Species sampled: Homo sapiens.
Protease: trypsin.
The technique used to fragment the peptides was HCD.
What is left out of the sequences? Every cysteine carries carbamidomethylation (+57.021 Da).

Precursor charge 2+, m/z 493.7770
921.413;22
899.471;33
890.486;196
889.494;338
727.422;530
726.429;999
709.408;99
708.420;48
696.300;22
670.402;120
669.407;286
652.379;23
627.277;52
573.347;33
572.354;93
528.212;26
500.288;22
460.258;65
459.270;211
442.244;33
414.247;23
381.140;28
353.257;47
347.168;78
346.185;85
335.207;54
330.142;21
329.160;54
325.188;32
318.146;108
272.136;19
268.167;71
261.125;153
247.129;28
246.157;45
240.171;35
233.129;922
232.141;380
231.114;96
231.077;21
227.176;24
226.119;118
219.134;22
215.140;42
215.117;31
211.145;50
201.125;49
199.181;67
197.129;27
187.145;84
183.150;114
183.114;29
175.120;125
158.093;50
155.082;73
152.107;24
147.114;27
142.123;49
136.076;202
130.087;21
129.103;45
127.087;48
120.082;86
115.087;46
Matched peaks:
175.120 y1 +R
232.141 y2 +G
346.185 y3 +N
459.270 y4 +I
572.354 y5 +I
669.407 y6 +P
335.207 y6++
726.429 y7 +G
889.494 y8 +Y
261.125 b2 +PY
318.146 b3 +G
158.093 y1-NH3
215.117 y2-NH3
329.160 y3-NH3
442.244 y4-NH3
652.379 y6-NH3
709.408 y7-NH3
233.129 a2
127.087 int. GP-CO
155.082 int. GP
183.150 int. PI-CO
199.181 int. II-CO
211.145 int. PI
227.176 int. II
268.167 int. GPI
136.076 imm. Y
ID: PYGPIINGR (confidence 0.99)
Modified residues: none; Elemental formula: C45H71N13O12; Monoisotopic mass: 985.5345 Da; Error: +5.0 ppm; From protein: Protein-arginine deiminase type-1 (PADI1, Q9ULC6); Location: 601-609; Protein's organism: Homo sapiens; Observed mass: 985.539 Da